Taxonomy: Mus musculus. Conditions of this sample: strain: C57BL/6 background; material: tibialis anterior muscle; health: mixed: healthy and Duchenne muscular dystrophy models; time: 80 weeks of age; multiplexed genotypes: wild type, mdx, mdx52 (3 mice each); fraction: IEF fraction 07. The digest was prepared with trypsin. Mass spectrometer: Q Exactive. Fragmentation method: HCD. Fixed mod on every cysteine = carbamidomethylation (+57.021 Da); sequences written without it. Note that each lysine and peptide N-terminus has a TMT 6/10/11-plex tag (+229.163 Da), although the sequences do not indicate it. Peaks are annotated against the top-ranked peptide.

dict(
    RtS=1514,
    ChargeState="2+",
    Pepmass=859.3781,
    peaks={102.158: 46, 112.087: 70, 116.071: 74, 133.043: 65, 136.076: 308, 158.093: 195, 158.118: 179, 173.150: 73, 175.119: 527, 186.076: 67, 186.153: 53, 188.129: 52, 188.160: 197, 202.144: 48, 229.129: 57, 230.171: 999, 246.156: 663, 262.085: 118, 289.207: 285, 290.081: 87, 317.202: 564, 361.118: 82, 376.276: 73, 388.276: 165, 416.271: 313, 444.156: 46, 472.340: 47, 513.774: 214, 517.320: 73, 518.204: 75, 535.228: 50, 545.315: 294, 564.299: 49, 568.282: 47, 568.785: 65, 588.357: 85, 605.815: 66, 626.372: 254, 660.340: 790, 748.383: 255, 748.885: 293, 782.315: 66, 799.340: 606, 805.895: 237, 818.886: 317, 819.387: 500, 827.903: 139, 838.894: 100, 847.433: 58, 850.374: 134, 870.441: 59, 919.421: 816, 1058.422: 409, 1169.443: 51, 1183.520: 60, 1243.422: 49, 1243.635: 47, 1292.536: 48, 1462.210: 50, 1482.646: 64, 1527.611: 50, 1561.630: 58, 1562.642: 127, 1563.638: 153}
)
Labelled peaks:
- 175.119: y(1)+ +R
- 246.156: y(2)+ +A
- 535.228: y(4)+ +CE
- 799.340: y(6)+ +YT
- 1058.422: y(9)+ +SGD
- 317.202: b(1)+ +S
- 416.271: b(2)+ +V
- 545.315: b(3)+ +E
- 660.340: b(4)+ +D
- 919.421: b(7)+ +SGD
- 158.093: y(1)-NH3+
- 229.129: y(2)-NH3+
- 518.204: y(4)-NH3+
- 782.315: y(6)-NH3+
- 289.207: a(1)+
- 388.276: a(2)+
- 517.320: a(3)+
- 850.374: precursor-H2O++
- 262.085: int. TC
- 290.081: int. CE
- 361.118: int. CEA
- 112.087: R-NH3 immonium
- 133.043: C(cam) immonium
- 136.076: Y immonium
- 230.171: cleaved tag
Suggested sequence: SVEDSGDYTCEAR - 0.99
Modified residues: only the fixed ones
Calculated monoisotopic mass: 1716.7464 Da
Precursor mass error: -2.8 ppm
Share of listed intensity explained: 64%
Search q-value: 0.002
Protein: Titin (Ttn, A2ASS6)
Observed mass: 1716.742 Da
Termini: one end was not made by the enzyme
Order not fixed by the main ion series: S5-D7, Y8-T9, C10-E11